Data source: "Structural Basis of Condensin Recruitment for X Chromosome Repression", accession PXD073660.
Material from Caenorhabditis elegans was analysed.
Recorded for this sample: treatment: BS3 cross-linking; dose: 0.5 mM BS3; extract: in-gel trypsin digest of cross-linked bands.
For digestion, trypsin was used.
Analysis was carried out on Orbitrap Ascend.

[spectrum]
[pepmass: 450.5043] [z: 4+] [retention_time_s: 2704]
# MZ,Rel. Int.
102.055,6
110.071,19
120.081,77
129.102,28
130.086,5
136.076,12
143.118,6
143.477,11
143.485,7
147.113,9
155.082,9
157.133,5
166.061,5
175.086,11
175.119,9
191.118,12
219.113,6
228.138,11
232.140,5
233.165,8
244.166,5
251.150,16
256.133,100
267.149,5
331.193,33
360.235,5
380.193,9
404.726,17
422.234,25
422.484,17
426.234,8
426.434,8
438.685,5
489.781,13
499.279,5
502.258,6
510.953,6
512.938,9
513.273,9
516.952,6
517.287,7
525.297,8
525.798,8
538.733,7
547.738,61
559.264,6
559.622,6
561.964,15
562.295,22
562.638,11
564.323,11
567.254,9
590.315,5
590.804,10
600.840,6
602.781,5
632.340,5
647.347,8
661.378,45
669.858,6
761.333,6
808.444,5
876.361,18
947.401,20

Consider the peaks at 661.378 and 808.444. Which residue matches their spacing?
Gap: 147.066 | Match: phenylalanine (F) | Residue mass: 147.068

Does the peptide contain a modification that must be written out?
No.

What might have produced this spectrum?
LHELKEAGLFPGFKGR
Match confidence: confident, 99%

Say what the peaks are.
102.055 = immonium E, 110.071 = immonium H, 120.081 = immonium F, 175.119 = y1, 232.140 = y2, 251.150 = b2, 331.193 = y6 2+, 360.235 = y3, 380.193 = b3, 404.726 = y7 2+, 422.234 = y15 4+, 422.484 = y15 4+ isotope, 489.781 = y9 2+, 516.952 = y14 3+, 517.287 = y14 3+ isotope, 525.297 = y10 2+, 525.798 = y10 2+ isotope, 562.638 = y15 3+, 564.323 = y5, 661.378 = y6, 808.444 = y7